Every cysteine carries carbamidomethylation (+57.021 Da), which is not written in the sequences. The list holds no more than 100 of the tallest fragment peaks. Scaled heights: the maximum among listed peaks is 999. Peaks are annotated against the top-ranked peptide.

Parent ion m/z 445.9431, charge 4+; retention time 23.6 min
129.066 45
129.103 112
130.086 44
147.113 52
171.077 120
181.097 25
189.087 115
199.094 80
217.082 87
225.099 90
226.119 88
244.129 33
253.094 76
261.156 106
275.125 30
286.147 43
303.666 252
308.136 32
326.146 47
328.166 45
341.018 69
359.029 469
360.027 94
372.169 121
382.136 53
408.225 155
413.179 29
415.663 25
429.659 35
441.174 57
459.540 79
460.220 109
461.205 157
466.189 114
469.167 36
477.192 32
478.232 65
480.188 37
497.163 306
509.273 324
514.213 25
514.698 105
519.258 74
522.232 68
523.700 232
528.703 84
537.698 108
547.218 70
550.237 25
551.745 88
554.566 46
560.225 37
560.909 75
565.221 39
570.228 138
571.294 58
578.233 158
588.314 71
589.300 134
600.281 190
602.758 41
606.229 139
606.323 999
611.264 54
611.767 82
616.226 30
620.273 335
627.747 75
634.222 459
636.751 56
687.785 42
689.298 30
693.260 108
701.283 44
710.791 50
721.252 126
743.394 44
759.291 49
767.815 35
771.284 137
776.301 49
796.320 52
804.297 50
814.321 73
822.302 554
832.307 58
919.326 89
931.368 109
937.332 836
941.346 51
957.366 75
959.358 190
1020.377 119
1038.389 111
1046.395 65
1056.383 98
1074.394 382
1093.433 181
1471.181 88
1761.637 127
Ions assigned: 147.113 y1 | 261.156 y2 | 408.225 y3 | 509.273 y4 | 606.323 y5 | 303.666 y5++ | 743.394 y6 | 551.745 y9++ | 620.273 y10++ | 459.540 y11+++ | 522.232 y13+++ | 217.082 b2 | 1038.389 b9 | 636.751 b11++ | 129.103 y1-H2O | 130.086 y1-NH3 | 244.129 y2-NH3 | 588.314 y5-H2O | 589.300 y5-NH3 | 611.264 y10-H2O++ | 611.767 y10-NH3++ | 776.301 b7-H2O | 1020.377 b9-H2O | 627.747 b11-H2O++ | 189.087 a2 | 308.136 int TSH-H2O | 326.146 int TSH | 382.136 int HDQ(deam) | 441.174 int DTSH | 460.220 int PTFN | 497.163 int HDQ(deam)D
Sequences that fit: {"TDTSHHDQ(deam)DHPTFNK": "fairly confident"}
Calculated monoisotopic mass: 1779.7449 Da
Precursor mass error: -0.9 ppm
Intensity explained: 35%
Cleavages seen: 10 of 14
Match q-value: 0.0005
Protein: Alpha-1-antitrypsin (SERPINA1, P01009)
Protein positions: 35-49
Species: Homo sapiens
Observed mass: 1779.743 Da

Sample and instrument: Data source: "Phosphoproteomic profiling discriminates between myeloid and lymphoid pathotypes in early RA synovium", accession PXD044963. The biological source of the sample is Homo sapiens. Conditions of this sample: material: synovial tissue biopsy; clinical group: rheumatoid arthritis, lymphoid pathotype; treatment: none (treatment-naive); extract: total proteome. The proteins underwent trypsin digestion. These spectra were measured on Q Exactive.